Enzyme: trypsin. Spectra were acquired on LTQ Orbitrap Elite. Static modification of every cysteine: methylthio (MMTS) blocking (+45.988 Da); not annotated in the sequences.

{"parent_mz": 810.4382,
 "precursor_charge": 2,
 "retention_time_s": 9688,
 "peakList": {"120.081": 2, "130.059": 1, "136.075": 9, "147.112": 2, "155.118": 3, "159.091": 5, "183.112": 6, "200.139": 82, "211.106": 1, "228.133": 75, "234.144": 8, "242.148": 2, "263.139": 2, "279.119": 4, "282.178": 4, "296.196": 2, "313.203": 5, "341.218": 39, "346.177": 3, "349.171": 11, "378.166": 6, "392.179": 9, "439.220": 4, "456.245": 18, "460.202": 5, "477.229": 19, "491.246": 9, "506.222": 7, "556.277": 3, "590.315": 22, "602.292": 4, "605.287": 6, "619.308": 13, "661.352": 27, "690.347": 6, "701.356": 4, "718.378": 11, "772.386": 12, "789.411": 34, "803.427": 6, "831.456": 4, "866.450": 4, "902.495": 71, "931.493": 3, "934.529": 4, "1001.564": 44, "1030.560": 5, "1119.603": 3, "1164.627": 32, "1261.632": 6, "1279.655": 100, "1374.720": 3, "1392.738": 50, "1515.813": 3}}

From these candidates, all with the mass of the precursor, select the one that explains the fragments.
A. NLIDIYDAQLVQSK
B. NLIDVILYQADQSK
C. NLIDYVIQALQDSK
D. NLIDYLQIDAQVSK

Answer: C, NLIDYVIQALQDSK. Compare the matched b and y ions: 8 for A, 9 for B, 19 for C and 10 for D.

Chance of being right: 99%
Peaks accounted for:
immonium Y	136.075
y1	147.112
a2	200.139
b2-NH3	211.106
b2	228.133
y2	234.144
int. IQ	242.148
int. YV	263.139
b3	341.218
y3	349.171
int. DYV	378.166
int. IDY	392.179
b4-NH3	439.220
b4	456.245
y4-NH3	460.202
y4	477.229
y5	590.315
b5	619.308
y6	661.352
b6-NH3	701.356
b6	718.378
y7-NH3	772.386
y7	789.411
b7	831.456
y8	902.495
y9	1001.564
b9	1030.560
y10	1164.627
y11-H2O	1261.632
y11	1279.655
y12-H2O	1374.720
y12	1392.738